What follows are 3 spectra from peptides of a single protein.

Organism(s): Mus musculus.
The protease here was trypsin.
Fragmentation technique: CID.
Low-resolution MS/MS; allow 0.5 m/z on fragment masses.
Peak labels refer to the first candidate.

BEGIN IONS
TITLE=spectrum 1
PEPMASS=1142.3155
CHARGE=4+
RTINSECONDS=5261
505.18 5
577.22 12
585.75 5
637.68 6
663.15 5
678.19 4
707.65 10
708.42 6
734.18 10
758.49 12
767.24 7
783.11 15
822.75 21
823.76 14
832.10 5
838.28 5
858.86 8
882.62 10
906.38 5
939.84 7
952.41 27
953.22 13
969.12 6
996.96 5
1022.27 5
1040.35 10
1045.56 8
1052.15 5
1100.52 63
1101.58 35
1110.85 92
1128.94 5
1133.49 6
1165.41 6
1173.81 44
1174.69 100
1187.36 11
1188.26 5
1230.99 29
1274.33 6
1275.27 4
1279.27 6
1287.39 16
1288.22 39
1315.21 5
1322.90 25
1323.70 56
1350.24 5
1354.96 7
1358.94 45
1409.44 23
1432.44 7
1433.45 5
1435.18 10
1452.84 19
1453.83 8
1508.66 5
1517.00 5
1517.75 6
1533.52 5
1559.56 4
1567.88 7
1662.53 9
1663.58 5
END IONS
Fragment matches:
| m/z | ion |
|---|---|
| 505.18 | y_2 |
| 1052.15 | y_14^2 |
| 1100.52 | y_15^2 |
| 1173.81 | y_16^2 |
| 1230.99 | y_17^2 |
| 1287.39 | y_18^2 |
| 858.86 | y_18^3 |
| 1322.90 | y_19^2 |
| 882.62 | y_19^3 |
| 1358.94 | y_20^2 |
| 1409.44 | y_21^2 |
| 939.84 | y_21^3 |
| 1452.84 | y_22^2 |
| 1517.00 | y_23^2 |
| 1567.88 | y_24^2 |
| 577.22 | b_3 |
| 678.19 | b_4 |
| 838.28 | b_5 |
| 1040.35 | b_7 |
| 1187.36 | b_8 |
| 1274.33 | b_9 |
| 1432.44 | b_11 |
| 1533.52 | b_12 |
| 1662.53 | b_13 |
| 996.96 | b_17^2 |
| 1110.85 | b_19^2 |
| 1022.27 | b_7-H2O |
| 1045.56 | y_24^3 or b_18-NH3^2 |
| 1188.26 | b_8 isotope |
| 1275.27 | b_9 isotope |
| 1433.45 | b_11 isotope |
| 1663.58 | b_13 isotope |
Peptide call: (tmt)-AYITC(cam)DSFSSATESTAANIFPVLEDHTSENK(tmt)TDEK(tmt)
Estimated confidence: 99%
Next best: -

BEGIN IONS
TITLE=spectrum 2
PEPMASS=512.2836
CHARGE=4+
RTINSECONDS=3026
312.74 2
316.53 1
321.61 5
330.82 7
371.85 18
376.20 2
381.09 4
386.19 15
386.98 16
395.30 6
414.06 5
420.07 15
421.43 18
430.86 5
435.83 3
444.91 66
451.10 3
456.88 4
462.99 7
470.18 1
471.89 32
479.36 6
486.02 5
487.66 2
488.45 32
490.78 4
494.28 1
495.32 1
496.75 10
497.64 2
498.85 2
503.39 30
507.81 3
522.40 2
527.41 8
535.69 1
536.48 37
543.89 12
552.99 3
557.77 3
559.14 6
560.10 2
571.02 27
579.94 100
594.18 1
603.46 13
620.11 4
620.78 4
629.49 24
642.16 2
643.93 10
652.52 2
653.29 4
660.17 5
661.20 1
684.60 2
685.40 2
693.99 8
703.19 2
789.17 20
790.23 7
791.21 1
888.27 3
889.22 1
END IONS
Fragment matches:
| m/z | ion |
|---|---|
| 376.20 | y_1 |
| 371.85 | y_4^2 |
| 421.43 | y_5^2 |
| 471.89 | y_6^2 |
| 536.48 | y_7^2 |
| 579.94 | y_8^2 |
| 386.98 | y_8^3 |
| 629.49 | y_9^2 |
| 420.07 | y_9^3 |
| 693.99 | y_10^2 |
| 496.75 | y_11^3 |
| 789.17 | b_5 |
| 444.91 | b_6^2 |
| 488.45 | b_7^2 |
| 603.46 | b_9^2 |
| 571.02 | y_8-H2O^2 |
| 543.89 | b_8-H2O^2 |
| 643.93 | b_10-H2O^2 |
| 790.23 | b_5 isotope |
Peptide call: (tmt)-ESLTEVSETVTQHK(tmt)
Estimated confidence: 99%
Next best: -

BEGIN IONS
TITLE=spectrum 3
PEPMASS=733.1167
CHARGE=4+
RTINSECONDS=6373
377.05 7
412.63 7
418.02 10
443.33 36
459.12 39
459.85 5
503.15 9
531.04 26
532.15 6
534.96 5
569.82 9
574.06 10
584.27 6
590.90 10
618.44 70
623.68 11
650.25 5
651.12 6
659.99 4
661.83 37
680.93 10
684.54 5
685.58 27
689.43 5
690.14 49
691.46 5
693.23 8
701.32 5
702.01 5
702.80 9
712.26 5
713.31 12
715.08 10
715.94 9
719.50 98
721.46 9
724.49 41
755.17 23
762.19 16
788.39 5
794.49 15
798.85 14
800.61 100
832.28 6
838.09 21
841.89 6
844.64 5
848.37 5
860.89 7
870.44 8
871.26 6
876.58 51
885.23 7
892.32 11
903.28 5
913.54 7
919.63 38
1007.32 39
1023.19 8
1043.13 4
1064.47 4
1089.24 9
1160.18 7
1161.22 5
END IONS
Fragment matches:
| m/z | ion |
|---|---|
| 691.46 | y_4 |
| 788.39 | y_5 |
| 443.33 | y_6^2 |
| 569.82 | y_8^2 |
| 618.44 | y_9^2 |
| 755.17 | y_12^2 |
| 798.85 | y_13^2 |
| 841.89 | y_14^2 |
| 590.90 | y_15^3 |
| 623.68 | y_16^3 |
| 762.19 | y_20^3 |
| 800.61 | y_21^3 |
| 919.63 | y_24^3 |
| 418.02 | b_3 |
| 531.04 | b_4 |
| 1023.19 | b_19^2 |
| 503.15 | a_4 |
| 661.83 | y_10^2 or y_17^3 |
| 719.50 | y_19^3 or y_11^2 |
| 876.58 | y_23^3 or y_15-H2O^2 |
| 532.15 | b_4 isotope |
Peptide call: (ac)-MEDIDQSSLVSSSADSPPRPPPAFK(tmt)
Estimated confidence: 99%
Next best: -

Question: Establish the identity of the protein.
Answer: Reticulon-4 (Rtn4, Q99P72).

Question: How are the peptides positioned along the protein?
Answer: MEDIDQSSLVSSSADSPPRPPPAFK (1-25), AYITCDSFSSATESTAANIFPVLEDHTSENKTDEK (440-474), ESLTEVSETVTQHK (747-760).

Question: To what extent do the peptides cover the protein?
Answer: The peptides cover 74 of the 1162 residues, i.e. 6%.